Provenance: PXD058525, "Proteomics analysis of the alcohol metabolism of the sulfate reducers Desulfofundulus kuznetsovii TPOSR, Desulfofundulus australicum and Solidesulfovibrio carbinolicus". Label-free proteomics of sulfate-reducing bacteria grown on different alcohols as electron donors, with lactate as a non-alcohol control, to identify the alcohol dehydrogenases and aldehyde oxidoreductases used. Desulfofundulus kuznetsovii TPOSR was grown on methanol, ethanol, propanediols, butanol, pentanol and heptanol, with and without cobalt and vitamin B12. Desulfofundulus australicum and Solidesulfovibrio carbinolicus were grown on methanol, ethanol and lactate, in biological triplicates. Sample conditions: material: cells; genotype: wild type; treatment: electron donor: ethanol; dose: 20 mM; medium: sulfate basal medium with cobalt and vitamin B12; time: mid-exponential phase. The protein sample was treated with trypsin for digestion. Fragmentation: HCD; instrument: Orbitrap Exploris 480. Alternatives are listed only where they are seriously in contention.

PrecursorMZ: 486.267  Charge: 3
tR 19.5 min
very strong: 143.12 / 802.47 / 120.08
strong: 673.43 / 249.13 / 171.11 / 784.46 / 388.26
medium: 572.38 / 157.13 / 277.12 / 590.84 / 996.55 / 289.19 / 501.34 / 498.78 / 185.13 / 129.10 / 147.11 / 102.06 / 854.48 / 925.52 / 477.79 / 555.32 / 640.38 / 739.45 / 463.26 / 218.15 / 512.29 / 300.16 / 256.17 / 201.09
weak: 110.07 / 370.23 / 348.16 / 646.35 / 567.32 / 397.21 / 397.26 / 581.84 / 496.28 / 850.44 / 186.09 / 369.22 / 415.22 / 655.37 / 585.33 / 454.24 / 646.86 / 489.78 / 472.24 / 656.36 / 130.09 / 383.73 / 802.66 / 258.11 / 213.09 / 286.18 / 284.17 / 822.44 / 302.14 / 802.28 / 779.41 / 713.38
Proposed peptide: FEAIAADVKDLHK
Certainty: 99%
Modifications: none; Elemental formula: C66H105N17O20; Intensity explained: 39%; Bond coverage: 12 of 12; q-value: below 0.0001; Source protein: Protein translocase subunit SecA (secA, A0A4P6HRF0); Location: 417-429; Neutral mass: 1455.779 Da; Residues whose order the peaks leave open: none
Peak annotations: 147.11 [y1 +K] | 284.17 [y2 +H] | 397.26 [y3 +L] | 512.29 [y4 +D] | 640.38 [y5 +K] | 739.45 [y6 +V] | 370.23 [y6++] | 854.48 [y7 +D] | 925.52 [y8 +A] | 463.26 [y8++] | 996.55 [y9 +A] | 498.78 [y9++] | 555.32 [y10++ +I] | 590.84 [y11++ +A] | 655.37 [y12++ +E] | 277.12 [b2 +FE] | 348.16 [b3 +A] | 129.10 [y1-H2O] | 130.09 [y1-NH3] | 489.78 [y9-H2O++] | 581.84 [y11-H2O++] | 646.86 [y12-NH3++] | 249.13 [a2] | 256.17 [int(AIA)] | 258.11 [int(AAD)] | 102.06 [imm E] | 110.07 [imm H] | 120.08 [imm F]
Apparently also in the isolation window: GIETAIVAAK, 2+, precursor 486.79. Ions: 171.11 [b2] | 218.15 [y2] | 289.19 [y3] | 300.16 [b3] | 388.26 [y4] | 472.24 [b5] | 501.34 [y5] | 572.38 [y6] | 585.33 [b6] | 673.43 [y7] | 802.47 [y8]